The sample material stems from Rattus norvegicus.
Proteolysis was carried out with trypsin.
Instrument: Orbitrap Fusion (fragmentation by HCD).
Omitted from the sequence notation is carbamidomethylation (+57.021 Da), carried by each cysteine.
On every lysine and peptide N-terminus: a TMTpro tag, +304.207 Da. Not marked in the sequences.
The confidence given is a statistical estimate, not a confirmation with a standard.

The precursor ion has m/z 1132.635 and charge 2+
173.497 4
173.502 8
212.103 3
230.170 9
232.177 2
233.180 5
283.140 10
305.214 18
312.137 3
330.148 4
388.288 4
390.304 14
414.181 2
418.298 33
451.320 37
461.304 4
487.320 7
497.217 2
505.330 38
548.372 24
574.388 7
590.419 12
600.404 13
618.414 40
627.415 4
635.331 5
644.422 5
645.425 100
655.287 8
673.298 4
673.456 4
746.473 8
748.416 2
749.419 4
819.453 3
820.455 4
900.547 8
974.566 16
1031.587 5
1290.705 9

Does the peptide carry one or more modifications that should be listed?
No, there is none to report.

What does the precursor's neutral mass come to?
With 1.00728 as the proton mass, (m/z − 1.00728) × 2 = 2263.255 Da.

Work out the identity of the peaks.
451.32: y1; 548.37: y2; 645.43: y3; 746.47: y4; 974.57: y6; 418.30: b1; 505.33: b2; 618.41: b3; 900.55: b6; 1031.59: b7; 1290.71: b10; 627.42: y3-18; 487.32: b2-18; 600.40: b3-18; 390.30: a1; 590.42: a3; 283.14: internal PGQ; 312.14: internal TPM-18; 330.15: internal TPM; 414.18: internal PGQM; 305.21: whole tag

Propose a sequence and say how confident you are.
ISLPGQMTGTPMTPPK (confidence 99%)

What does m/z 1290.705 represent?
m/z 1290.705 is b10: the first 10 residues (ISLPGQMTGT), charge 1+.

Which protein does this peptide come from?
Golgi reassembly stacking protein 2 (Gorasp2, A0A8I6A616), residues 213 to 228.

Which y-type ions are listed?
y1, y2, y3, y4 and y6.

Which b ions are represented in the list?
b1, b2, b3, b6, b7 and b10.